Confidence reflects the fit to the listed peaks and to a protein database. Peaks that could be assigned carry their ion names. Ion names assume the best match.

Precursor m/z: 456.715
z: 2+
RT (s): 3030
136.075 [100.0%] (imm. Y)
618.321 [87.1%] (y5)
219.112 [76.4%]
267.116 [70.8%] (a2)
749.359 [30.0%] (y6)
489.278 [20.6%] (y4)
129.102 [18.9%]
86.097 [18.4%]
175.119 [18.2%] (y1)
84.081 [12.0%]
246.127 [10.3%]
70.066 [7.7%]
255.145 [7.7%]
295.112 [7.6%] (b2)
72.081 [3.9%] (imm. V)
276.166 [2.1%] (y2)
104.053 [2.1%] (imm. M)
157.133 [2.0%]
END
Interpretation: YMENVTR (99%)
Modifications: none; Molecular formula: C38H61N11O13S; Calculated mass: 911.4171 Da; Bond coverage: 5 of 6; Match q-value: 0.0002; Species: Pseudomonas putida; Observed mass: 911.415 Da; Residues the ladder does not order: N4-V5

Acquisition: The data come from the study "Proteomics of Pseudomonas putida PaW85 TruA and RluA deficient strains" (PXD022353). The sample analysed here came from Pseudomonas putida KT2440. The sample: strain: PaW85 (KT2440 isogenic); material: whole cells; genotype: rluA deletion; medium: M9 glucose + casamino acids; time: mid-log phase. Proteins were digested with trypsin. Spectrometer: LTQ Orbitrap XL.